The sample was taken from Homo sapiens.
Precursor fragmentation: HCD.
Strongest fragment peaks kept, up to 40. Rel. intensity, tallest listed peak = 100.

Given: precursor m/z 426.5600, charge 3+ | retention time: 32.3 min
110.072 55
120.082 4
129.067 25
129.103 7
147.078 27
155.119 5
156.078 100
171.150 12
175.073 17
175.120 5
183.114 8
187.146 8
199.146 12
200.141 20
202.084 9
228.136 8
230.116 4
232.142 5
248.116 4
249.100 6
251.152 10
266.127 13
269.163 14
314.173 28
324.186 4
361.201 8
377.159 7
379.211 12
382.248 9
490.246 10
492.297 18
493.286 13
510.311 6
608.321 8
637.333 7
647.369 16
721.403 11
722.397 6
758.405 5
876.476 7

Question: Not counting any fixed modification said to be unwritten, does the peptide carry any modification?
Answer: No modifications to list.

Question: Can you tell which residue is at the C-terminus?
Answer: H, histidine.

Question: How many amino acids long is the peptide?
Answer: A total of 11 residues.

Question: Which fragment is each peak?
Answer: 110.072 [H immonium] | 147.078 [a2] | 156.078 [y1] | 175.073 [b2] | 200.141 [int(NL-CO)] | 202.084 [int(SN)] | 228.136 [int(NL)] | 230.116 [int(TQ)] | 251.152 [y2-H2O] | 266.127 [int(QH)] | 269.163 [y2] | 324.186 [y5++] | 379.211 [int(HQL)] | 382.248 [y3] | 492.297 [y4-H2O] | 493.286 [y4-NH3] | 510.311 [y4] | 647.369 [y5] | 758.405 [y6-NH3] | 876.476 [y7]

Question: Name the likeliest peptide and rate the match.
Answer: SSNLTQHQLLH
Match probability: 99%

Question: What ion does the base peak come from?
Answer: Assignment for m/z 156.078: y1, i.e. the last residue (H), charge 1+.